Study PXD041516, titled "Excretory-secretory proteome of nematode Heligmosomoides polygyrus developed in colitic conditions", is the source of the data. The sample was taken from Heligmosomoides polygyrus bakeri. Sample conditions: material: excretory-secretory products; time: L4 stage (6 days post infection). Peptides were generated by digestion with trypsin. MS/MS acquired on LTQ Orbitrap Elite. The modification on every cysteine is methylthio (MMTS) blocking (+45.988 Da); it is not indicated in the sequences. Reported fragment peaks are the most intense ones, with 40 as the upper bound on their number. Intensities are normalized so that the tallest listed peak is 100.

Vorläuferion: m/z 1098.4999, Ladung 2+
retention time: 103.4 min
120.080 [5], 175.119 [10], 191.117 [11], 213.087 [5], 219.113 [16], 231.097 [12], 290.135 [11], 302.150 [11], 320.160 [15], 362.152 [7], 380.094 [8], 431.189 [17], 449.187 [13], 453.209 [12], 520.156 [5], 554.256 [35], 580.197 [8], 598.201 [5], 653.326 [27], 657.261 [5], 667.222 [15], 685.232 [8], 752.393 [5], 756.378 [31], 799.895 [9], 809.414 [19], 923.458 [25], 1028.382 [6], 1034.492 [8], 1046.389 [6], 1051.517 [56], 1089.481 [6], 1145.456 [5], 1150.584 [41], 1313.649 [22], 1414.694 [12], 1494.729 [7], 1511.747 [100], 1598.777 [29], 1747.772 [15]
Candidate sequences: {"AFTECSPTYVQNGVVTYDR": 0.90}
Elemental formula: C95H142N24O32S2 | Theoretical neutral mass: 2194.9663 Da | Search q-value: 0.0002 | Protein match: Sushi domain-containing protein (HPBE_LOCUS2544, A0A183F8Q1) | Location: 84-102 | Species: Heligmosomoides polygyrus | Neutral mass: 2194.985 Da | Specificity: one end was not made by the enzyme | Order not fixed by the main ion series: A1-F2, Y17-D18
Interpreted peaks:
120.080 [5] [F immonium], 175.119 [10] [y1], 191.117 [11] [a2], 213.087 [5] [int TE-H2O], 219.113 [16] [b2], 231.097 [12] [int TE], 290.135 [11] [unknown], 302.150 [11] [b3-H2O], 320.160 [15] [b3], 362.152 [7] [unknown], 380.094 [8] [int TEC], 431.189 [17] [b4-H2O], 449.187 [13] [unknown], 453.209 [12] [y3], 520.156 [5] [unknown], 554.256 [35] [y4], 580.197 [8] [unknown], 598.201 [5] [b5], 653.326 [27] [y5], 657.261 [5] [unknown], 667.222 [15] [b6-H2O], 685.232 [8] [b6], 752.393 [5] [y6], 756.378 [31] [y13++], 799.895 [9] [y14++], 809.414 [19] [y7], 923.458 [25] [y8], 1028.382 [6] [b9-H2O], 1034.492 [8] [y9-NH3], 1046.389 [6] [b9], 1051.517 [56] [y9], 1089.481 [6] [prec-H2O++], 1145.456 [5] [b10], 1150.584 [41] [y10], 1313.649 [22] [y11], 1414.694 [12] [y12], 1494.729 [7] [y13-NH3], 1511.747 [100] [y13], 1598.777 [29] [y14], 1747.772 [15] [y15]